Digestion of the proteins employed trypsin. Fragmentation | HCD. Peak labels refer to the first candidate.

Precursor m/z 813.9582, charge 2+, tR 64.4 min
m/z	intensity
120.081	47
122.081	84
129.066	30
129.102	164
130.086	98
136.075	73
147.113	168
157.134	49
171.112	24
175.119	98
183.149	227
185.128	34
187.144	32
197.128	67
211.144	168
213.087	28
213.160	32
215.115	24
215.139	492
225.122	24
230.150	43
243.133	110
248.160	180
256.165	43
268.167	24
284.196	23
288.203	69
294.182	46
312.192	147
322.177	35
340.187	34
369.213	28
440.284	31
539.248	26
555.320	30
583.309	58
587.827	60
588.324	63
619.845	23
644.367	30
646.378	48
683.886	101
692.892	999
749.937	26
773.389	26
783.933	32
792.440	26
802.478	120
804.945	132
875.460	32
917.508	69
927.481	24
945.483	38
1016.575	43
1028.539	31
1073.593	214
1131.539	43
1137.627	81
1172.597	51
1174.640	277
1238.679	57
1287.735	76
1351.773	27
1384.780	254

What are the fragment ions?
692.892 (y13++), 215.139 (a2), 1174.640 (y11), 1384.780 (y13), 183.149 (internal IP-CO), 1073.593 (y10), 248.160 (y2), 147.113 (y1), 211.144 (internal IP), 129.102 (y1-H2O), 312.192 (a3), 804.945 (precursor-H2O++), 802.478 (y7), 243.133 (b2), 683.886 (y13-H2O++), 130.086 (y1-NH3), 1287.735 (y12), 917.508 (y8), 588.324 (y11++ 13C), 587.827 (y11++), 583.309 (internal PLTGVD), 646.378 (y6), 230.150 (y2-H2O), 1016.575 (y9), 322.177 (b3-H2O), 340.187 (b3), 644.367 (y12++), 369.213 (internal PLTG), 225.122 (b2-H2O)

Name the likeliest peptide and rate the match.
- EIPLTGVDRPTSLTK, 99%

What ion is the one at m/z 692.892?
m/z 692.892 is identified as y13++, representing the last 13 residues (PLTGVDRPTSLTK), charge 2+.

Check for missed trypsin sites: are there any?
Missed cleavages: none.

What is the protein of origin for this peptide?
Photosystem I assembly protein Ycf4 (ycf4, G9FID4, Phaeocystis antarctica), residues 149 to 163; it is shared, with other genes numbering 1.

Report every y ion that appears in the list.
y1, y2, y6, y7, y8, y9, y10, y11, y12 and y13.